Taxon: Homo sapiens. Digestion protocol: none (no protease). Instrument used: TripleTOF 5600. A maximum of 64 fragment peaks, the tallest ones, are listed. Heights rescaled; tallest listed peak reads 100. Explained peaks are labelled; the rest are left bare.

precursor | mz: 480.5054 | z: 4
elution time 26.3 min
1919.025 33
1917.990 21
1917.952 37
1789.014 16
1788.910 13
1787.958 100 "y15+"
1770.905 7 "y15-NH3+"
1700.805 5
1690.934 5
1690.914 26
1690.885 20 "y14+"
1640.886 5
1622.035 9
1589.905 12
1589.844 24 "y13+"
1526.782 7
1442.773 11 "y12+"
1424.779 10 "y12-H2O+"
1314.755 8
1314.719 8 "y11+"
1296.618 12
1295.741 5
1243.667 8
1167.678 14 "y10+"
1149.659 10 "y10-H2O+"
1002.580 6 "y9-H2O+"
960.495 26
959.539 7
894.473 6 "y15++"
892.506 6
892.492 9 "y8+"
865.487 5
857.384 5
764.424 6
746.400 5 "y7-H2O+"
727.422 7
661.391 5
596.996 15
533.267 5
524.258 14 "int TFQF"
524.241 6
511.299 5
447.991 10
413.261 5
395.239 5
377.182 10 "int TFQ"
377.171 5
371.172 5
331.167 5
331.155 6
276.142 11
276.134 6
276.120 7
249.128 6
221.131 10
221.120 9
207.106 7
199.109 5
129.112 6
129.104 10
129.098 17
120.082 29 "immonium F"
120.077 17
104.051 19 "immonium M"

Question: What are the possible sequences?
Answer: MPTFQFFKKGQKVGEF
Match probability: 0.99

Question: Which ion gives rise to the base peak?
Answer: m/z 1787.958 is labelled y15+, which refers to the last 15 residues (PTFQFFKKGQKVGEF), charge 1+.

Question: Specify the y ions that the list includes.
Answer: y8, y10, y11, y12, y13, y14 and y15.

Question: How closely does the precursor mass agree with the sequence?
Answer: We calculate m/z 480.5026, so the error is +5.9 ppm.

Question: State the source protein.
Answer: Thioredoxin (TXN, P10599), residues 74 to 89.